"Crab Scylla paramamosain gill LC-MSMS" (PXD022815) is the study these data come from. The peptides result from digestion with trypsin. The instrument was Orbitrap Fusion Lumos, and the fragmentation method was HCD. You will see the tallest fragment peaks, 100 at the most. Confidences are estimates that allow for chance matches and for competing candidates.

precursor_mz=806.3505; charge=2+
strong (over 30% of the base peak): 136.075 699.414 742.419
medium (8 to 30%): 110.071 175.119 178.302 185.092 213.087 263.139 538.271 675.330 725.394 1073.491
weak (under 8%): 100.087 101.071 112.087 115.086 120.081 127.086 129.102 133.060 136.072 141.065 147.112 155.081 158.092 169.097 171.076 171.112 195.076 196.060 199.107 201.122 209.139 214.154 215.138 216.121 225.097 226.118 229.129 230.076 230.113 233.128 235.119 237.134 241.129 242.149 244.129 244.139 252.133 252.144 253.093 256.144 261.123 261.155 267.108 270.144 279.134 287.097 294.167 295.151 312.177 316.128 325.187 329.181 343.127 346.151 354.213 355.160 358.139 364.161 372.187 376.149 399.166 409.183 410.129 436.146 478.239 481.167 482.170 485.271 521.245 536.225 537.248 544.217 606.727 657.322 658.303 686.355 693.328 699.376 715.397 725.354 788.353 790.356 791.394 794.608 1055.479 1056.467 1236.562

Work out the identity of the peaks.
175.119 y1 +R; 312.177 y2 +H; 538.271 y4 +PE; 675.330 y5 +H; 790.356 y6 +D; 1073.491 y8 +PW; 537.248 y8^2; 1236.562 y9 +Y; 213.087 b2 +DP; 376.149 b3 +Y; 158.092 y1-NH3; 294.167 y2-H2O; 295.151 y2-NH3; 521.245 y4-NH3; 657.322 y5-H2O; 658.303 y5-NH3; 1055.479 y8-H2O; 1056.467 y8-NH3; 195.076 b2-H2O; 358.139 b3-H2O; 185.092 a2; 346.151 int. HPE-H2O; 364.161 int. HPE; 399.166 int. PWD; 536.225 int. PWDH; 110.071 imm H; 112.087 imm R-NH3; 136.075 imm Y

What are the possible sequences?
DPYYPWDHPEHR [0.99]

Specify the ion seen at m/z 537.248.
m/z 537.248 corresponds to y8^2, i.e. the last 8 residues (PWDHPEHR), charge 2+.

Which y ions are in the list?
y1, y2, y4, y5, y6, y8 and y9.

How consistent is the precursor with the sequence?
The m/z should be 806.3524 in theory, so the error is -2.4 ppm.